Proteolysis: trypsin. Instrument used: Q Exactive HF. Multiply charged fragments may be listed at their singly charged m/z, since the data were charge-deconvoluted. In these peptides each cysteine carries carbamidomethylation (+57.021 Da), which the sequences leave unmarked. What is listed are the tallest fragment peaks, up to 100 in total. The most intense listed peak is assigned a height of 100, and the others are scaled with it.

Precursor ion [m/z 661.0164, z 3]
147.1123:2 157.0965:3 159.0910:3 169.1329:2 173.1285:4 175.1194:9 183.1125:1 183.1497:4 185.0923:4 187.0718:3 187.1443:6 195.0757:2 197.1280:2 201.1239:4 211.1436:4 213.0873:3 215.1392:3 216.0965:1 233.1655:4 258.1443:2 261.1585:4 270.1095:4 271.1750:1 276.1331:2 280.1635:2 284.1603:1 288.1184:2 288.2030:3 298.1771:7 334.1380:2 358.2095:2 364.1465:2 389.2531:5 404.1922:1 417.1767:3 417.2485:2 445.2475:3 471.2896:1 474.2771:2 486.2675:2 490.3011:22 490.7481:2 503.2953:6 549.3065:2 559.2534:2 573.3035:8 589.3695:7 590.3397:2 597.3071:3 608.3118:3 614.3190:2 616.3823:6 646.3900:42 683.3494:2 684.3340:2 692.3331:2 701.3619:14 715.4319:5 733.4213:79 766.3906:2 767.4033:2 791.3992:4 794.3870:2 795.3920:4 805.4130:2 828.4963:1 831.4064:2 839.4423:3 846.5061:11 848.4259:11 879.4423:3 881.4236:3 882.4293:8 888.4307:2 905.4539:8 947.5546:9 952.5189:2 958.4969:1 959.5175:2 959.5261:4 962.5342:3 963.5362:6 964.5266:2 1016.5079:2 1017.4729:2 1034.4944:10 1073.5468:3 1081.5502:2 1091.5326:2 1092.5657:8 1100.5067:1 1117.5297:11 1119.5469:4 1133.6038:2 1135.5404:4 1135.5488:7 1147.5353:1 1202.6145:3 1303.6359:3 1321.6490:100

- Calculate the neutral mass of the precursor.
  Neutral mass: 1980.027 Da; formula: (m/z − 1.00728) × 3.

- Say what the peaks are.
  175.1194  y1 +R
288.2030  y2 +I
389.2531  y3 +T
490.3011  y4 +T
589.3695  y5 +V
646.3900  y6 +G
733.4213  y7 +S
846.5061  y8 +L
947.5546  y9 +T
474.2771  y9^2
185.0923  b2 +SP
298.1771  b3 +L
445.2475  b4 +F
573.3035  b5 +Q
701.3619  b6 +Q
848.4259  b7 +F
905.4539  b8 +G
1034.4944  b9 +E
1135.5404  b10 +T
271.1750  y2-NH3
358.2095  y7-H2O^2
828.4963  y8-H2O
280.1635  b3-H2O
683.3494  b6-H2O
684.3340  b6-NH3
831.4064  b7-NH3
888.4307  b8-NH3
1017.4729  b9-NH3
1117.5297  b10-H2O
157.0965  a2
417.2485  a4
173.1285  LS-CO internal
183.1125  LS-H2O internal
183.1497  PL-CO internal
187.0718  GE internal
187.1443  TL-CO internal
197.1280  TL-H2O internal
201.1239  LS internal
211.1436  PL internal
215.1392  TL internal
233.1655  LF-CO internal
258.1443  LSG internal
261.1585  LF internal
270.1095  GET-H2O internal
276.1331  FQ internal
288.1184  GET internal
334.1380  FGE internal
404.1922  FQQ internal

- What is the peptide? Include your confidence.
  SPLFQQFGETLSGVTTIR (confidence 99%)

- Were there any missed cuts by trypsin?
  Zero.